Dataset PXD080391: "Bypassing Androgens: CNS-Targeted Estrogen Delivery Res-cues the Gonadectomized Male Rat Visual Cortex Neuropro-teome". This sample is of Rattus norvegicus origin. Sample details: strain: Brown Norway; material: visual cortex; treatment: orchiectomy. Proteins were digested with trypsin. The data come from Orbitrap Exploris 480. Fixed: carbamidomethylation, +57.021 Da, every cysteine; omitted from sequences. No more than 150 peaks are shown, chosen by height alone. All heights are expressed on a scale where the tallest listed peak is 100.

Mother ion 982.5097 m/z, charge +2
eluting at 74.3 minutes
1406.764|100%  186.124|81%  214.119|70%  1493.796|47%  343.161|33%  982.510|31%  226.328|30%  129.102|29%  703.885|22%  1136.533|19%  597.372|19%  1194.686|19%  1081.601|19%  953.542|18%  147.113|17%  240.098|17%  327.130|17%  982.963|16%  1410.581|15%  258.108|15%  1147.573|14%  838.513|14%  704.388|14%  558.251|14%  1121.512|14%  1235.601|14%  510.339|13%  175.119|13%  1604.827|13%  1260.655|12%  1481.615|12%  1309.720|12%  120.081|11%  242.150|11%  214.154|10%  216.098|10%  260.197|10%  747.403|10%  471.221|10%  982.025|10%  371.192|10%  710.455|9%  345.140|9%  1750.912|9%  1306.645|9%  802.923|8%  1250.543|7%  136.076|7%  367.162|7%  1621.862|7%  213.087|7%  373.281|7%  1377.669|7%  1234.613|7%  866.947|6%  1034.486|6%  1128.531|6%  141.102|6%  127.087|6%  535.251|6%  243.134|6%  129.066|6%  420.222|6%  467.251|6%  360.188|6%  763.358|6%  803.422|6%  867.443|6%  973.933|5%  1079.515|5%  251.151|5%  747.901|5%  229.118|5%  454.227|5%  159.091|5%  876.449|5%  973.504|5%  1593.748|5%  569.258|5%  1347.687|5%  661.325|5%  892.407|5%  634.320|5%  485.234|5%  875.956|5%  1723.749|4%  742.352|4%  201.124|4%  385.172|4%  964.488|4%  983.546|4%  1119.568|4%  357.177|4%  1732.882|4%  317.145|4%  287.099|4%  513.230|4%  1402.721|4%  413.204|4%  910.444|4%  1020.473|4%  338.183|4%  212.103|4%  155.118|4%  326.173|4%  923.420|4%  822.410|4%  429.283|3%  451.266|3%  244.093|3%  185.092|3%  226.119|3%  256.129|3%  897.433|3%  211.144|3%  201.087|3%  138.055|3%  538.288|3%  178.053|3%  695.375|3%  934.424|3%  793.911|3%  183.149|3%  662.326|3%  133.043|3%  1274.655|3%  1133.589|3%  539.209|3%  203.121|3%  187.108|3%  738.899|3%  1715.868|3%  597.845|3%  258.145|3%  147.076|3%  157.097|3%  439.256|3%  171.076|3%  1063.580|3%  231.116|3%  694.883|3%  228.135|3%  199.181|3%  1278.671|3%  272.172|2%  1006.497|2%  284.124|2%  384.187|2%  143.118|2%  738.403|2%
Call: NVEQSPDLQDQLSHLLK (secure, 99%)
Modified residues: none
Elemental formula: C84H138N24O30
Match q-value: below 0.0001
Measured neutral mass: 1963.005 Da
Annotation: 147.113 is y(1) | 260.197 is y(2) | 373.281 is y(3) | 510.339 is y(4) | 597.372 is y(5) | 710.455 is y(6) | 838.513 is y(7) | 953.542 is y(8) | 1081.601 is y(9) | 1194.686 is y(10) | 597.845 is y(10)^2 | 1309.720 is y(11) | 1406.764 is y(12) | 703.885 is y(12)^2 | 1493.796 is y(13) | 747.403 is y(13)^2 | 1621.862 is y(14) | 1750.912 is y(15) | 875.956 is y(15)^2 | 214.119 is b(2) | 343.161 is b(3) | 471.221 is b(4) | 558.251 is b(5) | 129.102 is y(1)-H2O | 1063.580 is y(9)-H2O | 694.883 is y(12)-H2O^2 | 695.375 is y(12)-NH3^2 | 738.403 is y(13)-H2O^2 | 1604.827 is y(14)-NH3 | 802.923 is y(14)-NH3^2 | 1732.882 is y(15)-H2O | 866.947 is y(15)-H2O^2 | 186.124 is a(2) | 973.504 is parent-H2O^2 | 982.510 is parent^2 | 157.097 is int SP-CO | 185.092 is int SP | 201.124 is int LS | 213.087 is int PD | 214.154 is int LQ-CO | 216.098 is int QS | 229.118 is int VE | 240.098 is int EQ-H2O | 242.150 is int LQ | 244.093 is int QD | 251.151 is int HL | 258.108 is int EQ | 326.173 is int PDL | 327.130 is int EQS-H2O | 338.183 is int LSH | 345.140 is int EQS | 357.177 is int VEQ | 413.204 is int SPDL | 451.266 is int LSHL | 454.227 is int PDLQ | 485.234 is int LQDQ | 569.258 is int PDLQD | 704.388 is y(12)^2+i | 738.899 is y(13)-H2O^2+i | 747.901 is y(13)^2+i | 803.422 is y(14)-NH3^2+i | 867.443 is y(15)-H2O^2+i